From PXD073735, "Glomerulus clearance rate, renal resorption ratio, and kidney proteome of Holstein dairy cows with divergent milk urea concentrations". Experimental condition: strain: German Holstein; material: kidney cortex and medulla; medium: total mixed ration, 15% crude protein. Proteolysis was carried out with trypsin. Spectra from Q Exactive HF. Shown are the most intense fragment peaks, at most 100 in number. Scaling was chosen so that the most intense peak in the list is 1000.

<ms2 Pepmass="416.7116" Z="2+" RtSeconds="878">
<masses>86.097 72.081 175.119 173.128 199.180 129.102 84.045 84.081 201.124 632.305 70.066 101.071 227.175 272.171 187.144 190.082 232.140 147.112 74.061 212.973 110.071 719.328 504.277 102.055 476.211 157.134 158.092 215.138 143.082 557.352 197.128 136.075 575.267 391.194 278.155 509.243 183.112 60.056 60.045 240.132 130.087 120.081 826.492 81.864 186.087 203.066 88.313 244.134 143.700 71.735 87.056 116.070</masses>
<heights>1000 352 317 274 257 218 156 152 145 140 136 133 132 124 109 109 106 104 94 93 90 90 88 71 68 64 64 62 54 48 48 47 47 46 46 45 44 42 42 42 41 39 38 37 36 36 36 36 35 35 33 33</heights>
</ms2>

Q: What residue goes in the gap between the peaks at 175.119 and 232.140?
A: A difference of 57.021 is observed; it matches glycine (G), residue mass 57.021.

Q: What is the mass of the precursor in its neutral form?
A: 831.409 Da, calculated as (m/z − 1.00728) × 2.

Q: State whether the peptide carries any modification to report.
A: The answer is no.

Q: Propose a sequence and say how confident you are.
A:
#1 LSGVEDGR [firm, 98%]

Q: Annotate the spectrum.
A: 175.119 = y1, 232.140 = y2, 476.211 = y4, 575.267 = y5, 632.305 = y6, 719.328 = y7, 201.124 = b2, 158.092 = y1-NH3, 183.112 = b2-H2O, 240.132 = b3-H2O, 173.128 = a2, 60.045 = immonium S, 72.081 = immonium V, 84.045 = immonium E-H2O, 86.097 = immonium L/I, 102.055 = immonium E

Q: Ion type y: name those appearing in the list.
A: y1, y2, y4, y5, y6 and y7.

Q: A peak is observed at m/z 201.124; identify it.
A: At m/z 201.124: b2, corresponding to the first 2 residues (LS), charge 1+.

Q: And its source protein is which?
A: Collagen type XV alpha 1 chain (COL15A1, F1MUC5), residues 120 to 127.

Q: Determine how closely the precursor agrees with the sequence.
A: Expected m/z 416.7116; deviation 0.0 ppm.